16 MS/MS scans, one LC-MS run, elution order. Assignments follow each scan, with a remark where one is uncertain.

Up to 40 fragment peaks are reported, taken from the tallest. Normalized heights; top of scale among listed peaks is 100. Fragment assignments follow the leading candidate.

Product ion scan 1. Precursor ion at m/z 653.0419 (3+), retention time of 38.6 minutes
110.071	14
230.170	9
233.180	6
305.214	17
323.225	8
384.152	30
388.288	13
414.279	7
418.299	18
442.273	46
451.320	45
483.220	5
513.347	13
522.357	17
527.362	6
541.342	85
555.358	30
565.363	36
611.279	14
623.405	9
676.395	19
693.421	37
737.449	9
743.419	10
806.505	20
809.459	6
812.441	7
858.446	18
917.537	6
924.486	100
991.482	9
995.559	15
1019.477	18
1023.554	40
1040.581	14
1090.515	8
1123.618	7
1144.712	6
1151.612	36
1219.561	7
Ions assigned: immonium H = 110.07, cleaved tag = 305.21, PGGGN[+0.9840] internal = 384.15, a1 = 414.28, b1 = 442.27, y1 = 451.32, PGGGN[+0.9840]V internal = 483.22, a2 = 513.35, b2 = 541.34, y2 = 565.36, y3-NH3 = 676.40, y3 = 693.42, y4 = 806.51, b6 = 809.46, y5-NH3 = 917.54, b7 = 924.49, a8 = 995.56, b8 = 1023.55, a9 = 1123.62, b9 = 1151.61
Possible identities:
1) [+304.2071]-HVPGGGN[+0.9840]VQIQNK[+304.2071], confident

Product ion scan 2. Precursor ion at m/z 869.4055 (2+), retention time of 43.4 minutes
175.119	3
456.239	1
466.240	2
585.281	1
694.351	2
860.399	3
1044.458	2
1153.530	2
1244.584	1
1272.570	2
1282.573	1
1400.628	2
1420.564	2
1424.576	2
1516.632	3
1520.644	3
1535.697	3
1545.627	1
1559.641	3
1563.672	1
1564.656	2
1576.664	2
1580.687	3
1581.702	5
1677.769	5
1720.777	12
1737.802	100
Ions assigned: y1 = 175.12, b1 = 456.24, y3 = 466.24, b2 = 585.28, y5 = 694.35, precursor-H2O 2+ = 860.40, b6 = 1044.46, y9 = 1153.53, b8 = 1272.57, y10 = 1282.57, b9 = 1400.63, precursor = 1737.80
Possible identities:
1) [+304.2071]-EEAQMEVEQYR with a sodium ion in place of a proton (+21.982 Da) (unlocalised), possible

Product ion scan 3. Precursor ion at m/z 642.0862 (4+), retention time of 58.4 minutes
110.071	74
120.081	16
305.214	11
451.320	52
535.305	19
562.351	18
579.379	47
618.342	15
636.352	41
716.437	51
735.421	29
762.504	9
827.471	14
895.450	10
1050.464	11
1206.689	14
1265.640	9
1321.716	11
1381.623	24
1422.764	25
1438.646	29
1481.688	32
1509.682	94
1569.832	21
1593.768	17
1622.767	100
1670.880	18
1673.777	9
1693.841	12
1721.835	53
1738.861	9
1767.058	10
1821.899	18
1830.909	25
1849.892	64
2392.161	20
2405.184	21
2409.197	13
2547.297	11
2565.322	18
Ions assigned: immonium H = 110.07, immonium F = 120.08, cleaved tag = 305.21, y1 = 451.32, b2 = 535.31, y2-NH3 = 562.35, y2 = 579.38, b3-H2O = 618.34, b3 = 636.35, y3 = 716.44, b4 = 735.42, y4-NH3 = 827.47, b5 = 895.45, y9 = 1321.72, b9 = 1381.62, y10 = 1422.76, b10 = 1438.65, a11 = 1481.69, b11 = 1509.68, y11 = 1569.83, b12 = 1622.77, y12 = 1670.88, a13 = 1693.84, b13 = 1721.84, a14 = 1821.90, y13 = 1830.91, b14 = 1849.89, precursor = 2565.32
Possible identities:
1) [+304.2071]-TETVC[+57.0215]TFTDGALVQHQK[+304.2071] plus a sodium ion in place of a proton (+21.982 Da), site not determined, probable

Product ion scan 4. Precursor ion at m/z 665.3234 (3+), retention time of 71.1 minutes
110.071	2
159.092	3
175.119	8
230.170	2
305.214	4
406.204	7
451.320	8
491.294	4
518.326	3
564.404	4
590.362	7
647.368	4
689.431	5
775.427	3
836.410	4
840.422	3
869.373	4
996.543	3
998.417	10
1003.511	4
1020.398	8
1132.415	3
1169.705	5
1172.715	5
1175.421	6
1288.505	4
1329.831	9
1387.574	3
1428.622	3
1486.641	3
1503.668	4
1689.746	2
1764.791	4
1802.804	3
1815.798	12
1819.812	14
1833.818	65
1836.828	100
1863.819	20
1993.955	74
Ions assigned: immonium W = 159.09, y1 = 175.12, cleaved tag = 305.21, y4 = 406.20, b1 = 491.29, b2 = 590.36, b3 = 689.43, y8 = 869.37, b6 = 996.54, y9 = 998.42, y11-NH3 = 1175.42, y12-NH3 = 1288.51, y13-NH3 = 1387.57, y14-NH3 = 1486.64, y14 = 1503.67, b14-NH3 = 1802.80, precursor = 1993.96
Possible identities:
1) [+304.2071]-WVVIGDENYGEGSSR plus a sodium ion in place of a proton (+21.982 Da), site not determined, probable

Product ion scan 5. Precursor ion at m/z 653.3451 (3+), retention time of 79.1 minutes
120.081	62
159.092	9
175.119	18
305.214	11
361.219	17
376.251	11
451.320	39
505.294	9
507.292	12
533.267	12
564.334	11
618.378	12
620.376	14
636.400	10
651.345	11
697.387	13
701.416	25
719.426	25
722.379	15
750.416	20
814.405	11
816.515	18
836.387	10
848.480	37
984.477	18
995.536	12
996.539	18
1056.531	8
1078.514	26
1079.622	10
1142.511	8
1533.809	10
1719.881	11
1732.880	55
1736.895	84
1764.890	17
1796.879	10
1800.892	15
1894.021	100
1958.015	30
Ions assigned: y1 = 175.12, cleaved tag = 305.21, y3 = 361.22, b1 = 376.25, b5 = 816.52, y10 = 1142.51, precursor = 1958.02
Possible identities:
1) [+304.2071]-AILVDLEP[+15.9949]GTMDSVR, carrying a sodium ion in place of a proton (+21.982 Da) at an undetermined site, unlikely
2) [+304.2071]-AILVDLEPGTM[+15.9949]DSVR, carrying a sodium ion in place of a proton (+21.982 Da) at an undetermined site, unlikely
These differ only in where the modification sits.

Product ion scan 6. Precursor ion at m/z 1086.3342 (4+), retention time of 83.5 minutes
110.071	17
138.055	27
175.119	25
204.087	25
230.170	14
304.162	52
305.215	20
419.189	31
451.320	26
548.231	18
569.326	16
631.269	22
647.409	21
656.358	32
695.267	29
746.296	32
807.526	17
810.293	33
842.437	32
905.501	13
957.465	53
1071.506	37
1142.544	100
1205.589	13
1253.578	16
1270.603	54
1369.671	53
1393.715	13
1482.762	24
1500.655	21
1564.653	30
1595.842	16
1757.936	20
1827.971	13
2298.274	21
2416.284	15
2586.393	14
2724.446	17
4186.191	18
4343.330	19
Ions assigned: immonium H = 110.07, cleaved tag = 305.22, y1 = 451.32, b3 = 647.41, y5 = 807.53, b6 = 905.50, b9-H2O = 1205.59, b11 = 1393.72, b15 = 1827.97, y16 = 2416.28, y18 = 2586.39
Possible identities:
1) [+304.2071]-QTIGNSC[+57.0215]GTIGLIHAVAN[+0.9840]NQDK[+304.2071]LEFEDGSVLK[+304.2071], possible
2) [+304.2071]-QTIGNSC[+57.0215]GTIGLIHAVANN[+0.9840]QDK[+304.2071]LEFEDGSVLK[+304.2071], unlikely
These differ only in where the modification sits.

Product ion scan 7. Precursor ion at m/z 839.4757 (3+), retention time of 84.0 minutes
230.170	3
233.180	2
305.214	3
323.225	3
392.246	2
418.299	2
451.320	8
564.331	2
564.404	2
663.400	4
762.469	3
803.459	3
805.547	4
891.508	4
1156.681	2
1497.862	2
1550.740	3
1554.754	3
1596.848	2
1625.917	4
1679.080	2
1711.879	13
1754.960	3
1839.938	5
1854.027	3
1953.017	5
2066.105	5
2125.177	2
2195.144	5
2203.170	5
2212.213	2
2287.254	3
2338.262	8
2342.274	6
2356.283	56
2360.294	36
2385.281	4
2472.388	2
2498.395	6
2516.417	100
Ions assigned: cleaved tag = 305.21, b1 = 392.25, y1 = 451.32, b3 = 564.33, y2 = 564.40, b4 = 663.40, b5 = 762.47, y4 = 805.55, b6 = 891.51, y11 = 1497.86, y12 = 1625.92, b14 = 1711.88, y13 = 1754.96, b15 = 1839.94, y14 = 1854.03, b16 = 1953.02, b17 = 2066.11, y17 = 2125.18, precursor = 2516.42
Possible identities:
1) [+304.2071]-STAVVEQGGIQTVDQLIK[+304.2071] + a sodium ion in place of a proton (+21.982 Da) (site open), probable

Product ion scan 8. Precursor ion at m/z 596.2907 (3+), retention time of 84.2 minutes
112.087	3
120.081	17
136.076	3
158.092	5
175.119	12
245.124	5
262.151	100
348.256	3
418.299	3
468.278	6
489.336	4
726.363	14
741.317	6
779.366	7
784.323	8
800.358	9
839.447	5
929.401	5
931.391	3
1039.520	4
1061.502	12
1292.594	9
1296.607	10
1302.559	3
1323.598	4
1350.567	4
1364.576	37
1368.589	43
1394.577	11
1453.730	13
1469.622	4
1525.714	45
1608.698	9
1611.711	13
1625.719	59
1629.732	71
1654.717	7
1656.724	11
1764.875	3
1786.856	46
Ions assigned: no assignments
Possible identities: unidentified

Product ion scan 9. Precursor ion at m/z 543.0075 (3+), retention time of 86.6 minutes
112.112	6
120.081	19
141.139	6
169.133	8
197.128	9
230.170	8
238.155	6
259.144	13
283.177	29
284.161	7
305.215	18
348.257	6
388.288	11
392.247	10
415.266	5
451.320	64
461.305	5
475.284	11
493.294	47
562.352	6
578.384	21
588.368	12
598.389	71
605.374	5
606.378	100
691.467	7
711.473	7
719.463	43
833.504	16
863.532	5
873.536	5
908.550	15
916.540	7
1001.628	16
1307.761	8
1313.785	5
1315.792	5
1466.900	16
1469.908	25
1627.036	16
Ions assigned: immonium F = 120.08, T[-18.0106]L-CO internal = 169.13, T[-18.0106]L internal = 197.13, cleaved tag = 305.22, b1 = 392.25, y1 = 451.32, b2-H2O = 475.28, b2 = 493.29, a3 = 578.38, b3-H2O = 588.37, y2 = 598.39, b3 = 606.38, a4 = 691.47, y3 = 711.47, b4 = 719.46, b5 = 833.50, y5 = 908.55, b6 = 916.54
Possible identities:
1) [+304.2071]-STLINT[-18.0106]LFK[+304.2071], probable

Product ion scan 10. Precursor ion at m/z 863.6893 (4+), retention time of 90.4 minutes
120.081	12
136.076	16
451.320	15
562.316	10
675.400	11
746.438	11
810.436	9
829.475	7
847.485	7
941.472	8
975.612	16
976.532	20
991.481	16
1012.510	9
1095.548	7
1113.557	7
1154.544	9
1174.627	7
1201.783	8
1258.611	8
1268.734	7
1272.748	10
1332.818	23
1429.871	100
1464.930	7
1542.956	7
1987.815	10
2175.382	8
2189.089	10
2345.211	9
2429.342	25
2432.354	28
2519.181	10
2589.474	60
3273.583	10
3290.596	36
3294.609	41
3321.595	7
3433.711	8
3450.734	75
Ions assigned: no assignments
Possible identities: unknown

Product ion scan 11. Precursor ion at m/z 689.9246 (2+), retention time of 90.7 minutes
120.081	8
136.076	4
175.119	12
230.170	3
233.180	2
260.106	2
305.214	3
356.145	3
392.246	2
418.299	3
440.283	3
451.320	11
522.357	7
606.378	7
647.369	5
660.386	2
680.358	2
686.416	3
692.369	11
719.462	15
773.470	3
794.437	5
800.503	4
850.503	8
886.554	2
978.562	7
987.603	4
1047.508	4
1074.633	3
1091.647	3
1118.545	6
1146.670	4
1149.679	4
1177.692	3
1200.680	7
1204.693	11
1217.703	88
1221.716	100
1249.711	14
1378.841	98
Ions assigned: y1 = 175.12, cleaved tag = 305.21, b1 = 392.25, b3 = 606.38, y5 = 660.39, b4 = 719.46, y6 = 773.47, b5 = 850.50, y7 = 886.55, b6 = 978.56, y8 = 987.60, b7 = 1091.65, precursor = 1378.84
Possible identities:
1) [+304.2071]-STLIMQLLR, probable

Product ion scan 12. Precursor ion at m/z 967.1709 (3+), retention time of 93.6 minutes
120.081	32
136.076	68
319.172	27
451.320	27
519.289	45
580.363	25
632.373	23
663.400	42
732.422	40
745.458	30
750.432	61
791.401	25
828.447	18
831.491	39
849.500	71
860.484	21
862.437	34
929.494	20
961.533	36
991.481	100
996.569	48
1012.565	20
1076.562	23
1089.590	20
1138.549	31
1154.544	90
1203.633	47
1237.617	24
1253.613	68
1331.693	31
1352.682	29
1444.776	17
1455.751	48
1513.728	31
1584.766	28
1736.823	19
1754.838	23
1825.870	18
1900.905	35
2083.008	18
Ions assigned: immonium F = 120.08, y3 = 319.17, y5 = 519.29, y6 = 632.37, b4 = 663.40, b5-H2O = 732.42, y7 = 745.46, b5 = 750.43, b6-H2O = 831.49, b6 = 849.50, y8 = 860.48, y9 = 961.53, b7 = 996.57, y10 = 1089.59, y11 = 1203.63, y12 = 1331.69, y13 = 1444.78
Possible identities:
1) [+304.2071]-STGLSVFN[+0.9840]GGTELQNQTDLLSLSGR, probable

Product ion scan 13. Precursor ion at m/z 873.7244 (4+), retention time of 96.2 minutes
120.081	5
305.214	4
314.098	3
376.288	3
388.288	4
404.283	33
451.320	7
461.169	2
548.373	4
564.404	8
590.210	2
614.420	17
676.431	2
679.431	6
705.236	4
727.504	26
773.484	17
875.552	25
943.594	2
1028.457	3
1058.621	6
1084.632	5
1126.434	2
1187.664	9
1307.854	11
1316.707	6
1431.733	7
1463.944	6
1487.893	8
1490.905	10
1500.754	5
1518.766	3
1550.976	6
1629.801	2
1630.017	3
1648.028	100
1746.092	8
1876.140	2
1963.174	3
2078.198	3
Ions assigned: immonium F = 120.08, cleaved tag = 305.21, a1 = 376.29, b1 = 404.28, y1 = 451.32, y2 = 564.40, b3 = 614.42, SGVK[+304.2071] internal = 676.43, y3 = 679.43, b4 = 727.50, PSGVK[+304.2071] internal = 773.48, y5 = 875.55, b6-H3PO4 = 943.59, b7-H3PO4 = 1058.62, b8-H3PO4 = 1187.66, y6 = 1307.85, b9-H3PO4 = 1316.71, b10-H3PO4 = 1431.73, y8 = 1463.94, b11-H3PO4 = 1518.77, y9 = 1550.98, y10-H2O = 1630.02, y10 = 1648.03, y12 = 1876.14, y13 = 1963.17, y14 = 2078.20
Possible identities:
1) [+304.2071]-VPLLFS[+79.9663]DEEDSEVPSGVK[+304.2071]PVDLK[+304.2071], confident

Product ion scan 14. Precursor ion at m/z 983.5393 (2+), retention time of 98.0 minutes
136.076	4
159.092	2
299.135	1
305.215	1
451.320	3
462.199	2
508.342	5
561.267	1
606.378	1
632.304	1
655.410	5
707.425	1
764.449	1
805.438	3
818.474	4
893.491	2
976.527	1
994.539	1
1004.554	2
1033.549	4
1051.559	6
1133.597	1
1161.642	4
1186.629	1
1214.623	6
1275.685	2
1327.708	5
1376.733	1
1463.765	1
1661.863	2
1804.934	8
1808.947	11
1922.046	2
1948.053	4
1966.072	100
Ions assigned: immonium W = 159.09, cleaved tag = 305.22, b5 = 805.44, y10 = 1161.64, y11 = 1275.69, y12 = 1376.73, y13 = 1463.77, precursor = 1966.07
Possible identities:
1) [+304.2071]-PTSTNPIASIFAWTR, probable

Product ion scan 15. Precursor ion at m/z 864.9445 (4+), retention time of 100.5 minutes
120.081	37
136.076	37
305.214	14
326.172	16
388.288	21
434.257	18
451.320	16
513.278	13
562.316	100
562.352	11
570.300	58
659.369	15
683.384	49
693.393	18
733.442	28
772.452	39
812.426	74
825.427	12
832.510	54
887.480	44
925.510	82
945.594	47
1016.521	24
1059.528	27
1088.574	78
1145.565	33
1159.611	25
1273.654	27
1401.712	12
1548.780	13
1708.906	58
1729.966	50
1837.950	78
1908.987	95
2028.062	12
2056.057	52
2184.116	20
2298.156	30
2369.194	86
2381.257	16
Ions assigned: immonium F = 120.08, immonium Y = 136.08, cleaved tag = 305.21, PLD internal = 326.17, b1 = 434.26, y5 = 513.28, b2 = 562.32, K[+304.2071]E internal = 562.35, y6 = 570.30, b3 = 659.37, y7 = 683.38, EMK[+304.2071] internal = 693.39, b4 = 772.45, y8 = 812.43, b5 = 887.48, y9 = 925.51, b6 = 1016.52, y10 = 1088.57, b7 = 1145.57, y11 = 1159.61, y12 = 1273.65, y13 = 1401.71, y14 = 1548.78, b9 = 1708.91, b10 = 1837.95, b11 = 1908.99, a12 = 2028.06, b12 = 2056.06, b13 = 2184.12, b14 = 2298.16, b15 = 2369.19
Possible identities:
1) [+304.2071]-EQPLDEEMK[+304.2071]EAFQNAYLELGGLGE[-18.0106]R, likely

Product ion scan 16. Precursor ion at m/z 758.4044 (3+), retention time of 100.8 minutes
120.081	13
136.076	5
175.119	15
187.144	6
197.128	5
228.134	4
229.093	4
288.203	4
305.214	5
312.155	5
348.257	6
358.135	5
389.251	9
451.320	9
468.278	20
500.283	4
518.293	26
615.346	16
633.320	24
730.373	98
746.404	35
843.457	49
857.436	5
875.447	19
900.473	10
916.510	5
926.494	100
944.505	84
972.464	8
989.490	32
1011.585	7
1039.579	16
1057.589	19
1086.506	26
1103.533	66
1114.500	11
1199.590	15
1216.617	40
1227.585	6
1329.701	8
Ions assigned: immonium F = 120.08, immonium Y = 136.08, y1 = 175.12, IN internal = 228.13, NN internal = 229.09, y2 = 288.20, cleaved tag = 305.21, NNE internal = 358.14, y3 = 389.25, b1 = 468.28, y4-H2O = 500.28, y4 = 518.29, b2 = 615.35, y5 = 633.32, b3 = 730.37, y6 = 746.40, b4 = 843.46, y7-H2O = 857.44, y7 = 875.45, a5 = 916.51, b5-H2O = 926.49, b5 = 944.51, y8-NH3 = 972.46, y8 = 989.49, b6-H2O = 1039.58, b6 = 1057.59, y9-NH3 = 1086.51, y9 = 1103.53, y10-NH3 = 1199.59, y10 = 1216.62, y11 = 1329.70
Possible identities:
1) [+304.2071]-YFDLTIINNEIDETIR, confident

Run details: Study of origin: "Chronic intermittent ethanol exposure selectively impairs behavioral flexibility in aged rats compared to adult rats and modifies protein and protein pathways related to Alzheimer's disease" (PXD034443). Derived from Rattus norvegicus. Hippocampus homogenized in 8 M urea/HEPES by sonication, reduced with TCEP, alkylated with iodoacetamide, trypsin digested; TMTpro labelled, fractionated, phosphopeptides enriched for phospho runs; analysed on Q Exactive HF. Sample conditions: material: hippocampus; time: aged (70 weeks old at start); tmt mix: ethanol gavage and water gavage rats; fraction: 1. The protein sample was treated with trypsin for digestion. Data were collected on Q Exactive HF.